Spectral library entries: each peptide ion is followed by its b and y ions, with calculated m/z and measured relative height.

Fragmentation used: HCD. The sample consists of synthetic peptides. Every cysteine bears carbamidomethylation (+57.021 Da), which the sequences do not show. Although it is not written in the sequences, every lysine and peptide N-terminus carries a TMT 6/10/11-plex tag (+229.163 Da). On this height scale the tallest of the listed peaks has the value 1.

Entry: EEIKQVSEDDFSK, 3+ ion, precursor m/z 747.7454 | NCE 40
<peaks>
Mz 359.213 Int 0.490 (b1)
Mz 376.276 Int 0.510 (y1)
Mz 463.308 Int 0.490 (y2)
Mz 479.802 Int 0.370 (b4^2)
Mz 488.255 Int 1.000 (b2)
Mz 543.832 Int 0.700 (b5^2)
Mz 593.366 Int 0.270 (b6^2)
Mz 601.339 Int 0.390 (b3)
Mz 610.376 Int 0.860 (y3)
Mz 636.882 Int 0.130 (b7^2)
Mz 701.403 Int 0.110 (b8^2)
Mz 725.403 Int 0.530 (y4)
Mz 758.917 Int 0.270 (b9^2)
Mz 816.430 Int 0.530 (b10^2)
Mz 820.948 Int 0.080 (y10^2)
Mz 840.430 Int 0.260 (y5)
Mz 877.490 Int 0.080 (y11^2)
Mz 889.964 Int 0.050 (b11^2)
Mz 942.012 Int 0.060 (y12^2)
Mz 958.597 Int 0.130 (b4)
Mz 969.473 Int 0.160 (y6)
Mz 1056.505 Int 0.520 (y7)
Mz 1086.656 Int 0.120 (b5)
Mz 1155.573 Int 0.230 (y8)
Mz 1185.724 Int 0.050 (b6)
Mz 1272.756 Int 0.020 (b7)
Mz 1283.632 Int 0.100 (y9)
Mz 1516.826 Int 0.030 (b9)
Mz 1631.853 Int 0.040 (b10)
</peaks>

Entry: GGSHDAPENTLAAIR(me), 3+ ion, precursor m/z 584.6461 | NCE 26
<peaks>
Mz 189.135 Int 0.070 (y1)
Mz 284.656 Int 0.100 (b4^2)
Mz 302.219 Int 0.020 (y2)
Mz 342.169 Int 0.770 (b5^2)
Mz 373.256 Int 0.060 (y3)
Mz 377.688 Int 1.000 (b6^2)
Mz 426.214 Int 0.090 (b7^2)
Mz 431.245 Int 0.020 (b3)
Mz 444.293 Int 0.170 (y4)
Mz 499.785 Int 0.810 (y9^2)
Mz 535.304 Int 0.140 (y10^2)
Mz 547.757 Int 0.120 (b9^2)
Mz 557.377 Int 0.150 (y5)
Mz 568.304 Int 0.160 (b4)
Mz 598.281 Int 0.120 (b10^2)
Mz 654.823 Int 0.020 (b11^2)
Mz 658.425 Int 0.090 (y6)
Mz 683.331 Int 0.180 (b5)
Mz 690.341 Int 0.030 (b12^2)
Mz 725.860 Int 0.030 (b13^2)
Mz 754.368 Int 0.460 (b6)
Mz 772.468 Int 0.170 (y7)
Mz 901.510 Int 0.080 (y8)
Mz 998.563 Int 0.420 (y9)
Mz 1069.600 Int 0.050 (y10)
Mz 1184.627 Int 0.020 (y11)
</peaks>

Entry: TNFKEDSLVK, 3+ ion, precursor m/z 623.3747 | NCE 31
<peaks>
Mz 331.218 Int 0.050 (b1)
Mz 376.276 Int 0.170 (y1)
Mz 445.261 Int 0.030 (b2)
Mz 475.297 Int 0.040 (b4^2)
Mz 539.818 Int 0.110 (b5^2)
Mz 588.428 Int 0.030 (y3)
Mz 592.329 Int 0.020 (b3)
Mz 597.332 Int 1.000 (b6^2)
Mz 638.897 Int 0.040 (y7^2)
Mz 640.848 Int 0.080 (b7^2)
Mz 675.460 Int 0.520 (y4)
Mz 697.390 Int 0.130 (b8^2)
Mz 712.432 Int 0.060 (y8^2)
Mz 746.924 Int 0.150 (b9^2)
Mz 769.453 Int 0.100 (y9^2)
Mz 790.487 Int 0.060 (y5)
Mz 919.530 Int 0.030 (y6)
Mz 1193.657 Int 0.010 (b6)
</peaks>

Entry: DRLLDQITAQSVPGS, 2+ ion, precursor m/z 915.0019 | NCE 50
<peaks>
Mz 106.050 Int 0.029 (y1)
Mz 163.071 Int 0.057 (y2)
Mz 260.124 Int 0.714 (y3)
Mz 345.197 Int 0.429 (b1)
Mz 501.298 Int 0.314 (b2)
Mz 542.322 Int 0.171 (b7^2)
Mz 592.845 Int 0.114 (b8^2)
Mz 614.382 Int 0.114 (b3)
Mz 628.364 Int 0.029 (b9^2)
Mz 727.466 Int 0.171 (b4)
Mz 842.493 Int 1.000 (b5)
Mz 970.552 Int 0.257 (b6)
Mz 1083.636 Int 0.029 (b7)
Mz 1184.684 Int 0.029 (b8)
</peaks>

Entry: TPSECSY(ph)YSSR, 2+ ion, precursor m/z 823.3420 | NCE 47
<peaks>
Mz 175.119 Int 1.000 (y1)
Mz 262.151 Int 0.380 (y2)
Mz 331.218 Int 0.850 (b1)
Mz 349.183 Int 0.290 (y3)
Mz 512.246 Int 0.200 (y4)
Mz 515.303 Int 0.220 (b3)
Mz 644.345 Int 0.270 (b4)
Mz 804.376 Int 0.170 (b5)
Mz 842.308 Int 0.080 (y6)
Mz 891.408 Int 0.140 (b6)
Mz 1002.339 Int 0.040 (y7)
Mz 1315.466 Int 0.050 (y10)
</peaks>

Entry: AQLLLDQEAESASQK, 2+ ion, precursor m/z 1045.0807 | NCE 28
<peaks>
Mz 301.207 Int 0.340 (b1)
Mz 376.276 Int 0.480 (y1)
Mz 429.266 Int 0.530 (b2)
Mz 504.334 Int 0.210 (y2)
Mz 542.350 Int 0.620 (b3)
Mz 591.366 Int 0.410 (y3)
Mz 655.434 Int 0.800 (b4)
Mz 662.403 Int 0.190 (y4)
Mz 749.435 Int 0.430 (y5)
Mz 768.518 Int 0.550 (b5)
Mz 878.478 Int 0.170 (y6)
Mz 883.545 Int 1.000 (b6)
Mz 894.981 Int 0.030 (y14^2)
Mz 949.515 Int 0.320 (y7)
Mz 1011.604 Int 0.140 (b7)
Mz 1078.558 Int 0.140 (y8)
Mz 1140.646 Int 0.180 (b8)
Mz 1206.616 Int 0.370 (y9)
Mz 1211.683 Int 0.070 (b9)
Mz 1321.643 Int 0.210 (y10)
Mz 1340.726 Int 0.100 (b10)
Mz 1427.758 Int 0.030 (b11)
Mz 1434.727 Int 0.150 (y11)
Mz 1498.795 Int 0.020 (b12)
Mz 1547.811 Int 0.080 (y12)
Mz 1585.827 Int 0.010 (b13)
Mz 1660.896 Int 0.030 (y13)
Mz 1713.886 Int 0.020 (b14)
</peaks>

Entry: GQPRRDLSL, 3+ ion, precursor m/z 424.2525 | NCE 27
<peaks>
Mz 132.102 Int 1.000 (y1)
Mz 219.134 Int 0.789 (y2)
Mz 287.192 Int 0.105 (b1)
Mz 334.706 Int 0.105 (b4^2)
Mz 412.756 Int 0.105 (b5^2)
Mz 415.250 Int 0.474 (b2)
Mz 428.754 Int 0.105 (y7^2)
Mz 470.270 Int 0.158 (b6^2)
Mz 603.346 Int 0.053 (y5)
</peaks>

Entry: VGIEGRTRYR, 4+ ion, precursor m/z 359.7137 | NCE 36
<peaks>
Mz 175.119 Int 0.240 (y1)
Mz 247.645 Int 0.030 (y3^2)
Mz 270.156 Int 0.270 (y6^3)
Mz 298.169 Int 0.070 (y4^2)
Mz 329.239 Int 0.420 (b1)
Mz 338.182 Int 0.190 (y2)
Mz 369.872 Int 0.050 (y9^3)
Mz 386.260 Int 1.000 (b2)
Mz 404.730 Int 0.050 (y6^2)
Mz 469.252 Int 0.040 (y7^2)
Mz 499.344 Int 0.160 (b3)
Mz 525.794 Int 0.020 (y8^2)
Mz 554.305 Int 0.140 (y9^2)
Mz 595.331 Int 0.040 (y4)
Mz 628.387 Int 0.050 (b4)
</peaks>

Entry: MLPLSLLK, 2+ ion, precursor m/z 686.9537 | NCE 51
<peaks>
Mz 361.211 Int 1.000 (b1)
Mz 376.276 Int 0.260 (y1)
Mz 474.295 Int 0.330 (b2)
Mz 489.360 Int 0.140 (y2)
Mz 571.348 Int 0.040 (b3)
Mz 602.444 Int 0.050 (y3)
Mz 684.432 Int 0.050 (b4)
Mz 689.476 Int 0.070 (y4)
Mz 771.464 Int 0.040 (b5)
Mz 802.560 Int 0.020 (y5)
Mz 899.613 Int 0.030 (y6)
</peaks>

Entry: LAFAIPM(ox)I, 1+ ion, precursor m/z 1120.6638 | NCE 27
<peaks>
Mz 343.254 Int 0.050 (b1)
Mz 376.190 Int 0.180 (y3)
Mz 414.291 Int 0.090 (b2)
Mz 489.274 Int 0.020 (y4)
Mz 561.360 Int 0.110 (b3)
Mz 632.397 Int 0.460 (b4)
Mz 745.481 Int 1.000 (b5)
</peaks>

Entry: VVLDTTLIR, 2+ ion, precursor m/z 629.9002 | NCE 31
<peaks>
Mz 175.119 Int 0.750 (y1)
Mz 329.239 Int 0.500 (b1)
Mz 603.382 Int 1.000 (y5)
Mz 656.418 Int 1.000 (b4)
Mz 930.562 Int 0.250 (y8)
</peaks>

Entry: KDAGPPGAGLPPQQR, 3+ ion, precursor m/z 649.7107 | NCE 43
<peaks>
Mz 175.119 Int 0.190 (y1)
Mz 264.648 Int 0.030 (y4^2)
Mz 294.218 Int 0.040 (b1^2)
Mz 303.178 Int 0.040 (y2)
Mz 313.174 Int 0.040 (y5^2)
Mz 351.731 Int 1.000 (b2^2)
Mz 387.250 Int 0.240 (b3^2)
Mz 415.760 Int 0.540 (b4^2)
Mz 431.236 Int 0.030 (y3)
Mz 464.287 Int 0.370 (b5^2)
Mz 512.813 Int 0.040 (b6^2)
Mz 528.289 Int 0.190 (y4)
Mz 541.324 Int 0.250 (b7^2)
Mz 559.309 Int 0.030 (y11^2)
Mz 576.843 Int 0.160 (b8^2)
Mz 587.428 Int 0.040 (b1)
Mz 605.353 Int 0.350 (b9^2)
Mz 625.342 Int 0.420 (y5)
Mz 661.895 Int 0.050 (b10^2)
Mz 702.455 Int 0.150 (b2)
Mz 738.426 Int 0.030 (y6)
Mz 773.492 Int 0.060 (b3)
Mz 795.447 Int 0.070 (y7)
Mz 830.514 Int 0.110 (b4)
Mz 866.484 Int 0.040 (y8)
Mz 923.506 Int 0.080 (y9)
Mz 1020.559 Int 0.160 (y10)
Mz 1117.611 Int 0.030 (y11)
Mz 1174.633 Int 0.020 (y12)
Mz 1209.699 Int 0.010 (b9)
Mz 1245.670 Int 0.040 (y13)
Mz 1360.697 Int 0.010 (y14)
</peaks>